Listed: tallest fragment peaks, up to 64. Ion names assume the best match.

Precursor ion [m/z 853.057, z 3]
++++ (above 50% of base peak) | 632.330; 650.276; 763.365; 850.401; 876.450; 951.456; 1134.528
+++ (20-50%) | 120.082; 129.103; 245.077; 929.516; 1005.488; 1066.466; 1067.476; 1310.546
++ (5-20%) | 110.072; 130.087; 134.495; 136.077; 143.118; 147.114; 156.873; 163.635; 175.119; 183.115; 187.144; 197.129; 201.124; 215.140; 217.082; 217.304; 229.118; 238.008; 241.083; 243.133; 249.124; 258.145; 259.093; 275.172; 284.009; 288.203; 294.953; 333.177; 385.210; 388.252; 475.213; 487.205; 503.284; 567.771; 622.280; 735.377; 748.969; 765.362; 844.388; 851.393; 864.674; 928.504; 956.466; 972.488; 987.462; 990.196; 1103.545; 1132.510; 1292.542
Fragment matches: [(147.114, "y1"), (275.172, "y2"), (388.252, "y3"), (503.284, "y4"), (632.330, "y5"), (850.401, "y7"), (951.456, "y8"), (1066.466, "y9"), (1310.546, "y11"), (487.205, "b4"), (650.276, "b5"), (763.365, "b6"), (876.450, "b7"), (1005.488, "b8"), (1134.528, "b9"), (567.771, "b9(2+)"), (129.103, "y1-H2O"), (130.087, "y1-NH3"), (258.145, "y2-NH3"), (1292.542, "y11-H2O"), (987.462, "b8-H2O"), (622.280, "a5"), (201.124, "internal ID-CO"), (215.140, "internal IE-CO"), (217.082, "internal DT"), (229.118, "internal ID"), (241.083, "internal EE-H2O"), (243.133, "internal IE"), (245.077, "internal DE"), (259.093, "internal EE"), (110.072, "immonium H"), (120.082, "immonium F"), (136.077, "immonium Y"), (1067.476, "y9 M+1")]
Peptide candidates:
- FAMHYIIEEIDEDTSMEDLQK | very high, 99%
Mods: none
Molecular formula: C111H169N25O40S2
Intensity explained: 76%
Cleavages seen: 15 of 20
Source protein: Protein FAM8A1 (FAM8A1, Q9UBU6)
Location: 283-303
Precursor neutral mass: 2556.149 Da

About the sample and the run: The sample was taken from Homo sapiens. Enzymatic digestion was performed using trypsin. The experiment used HCD for fragmentation.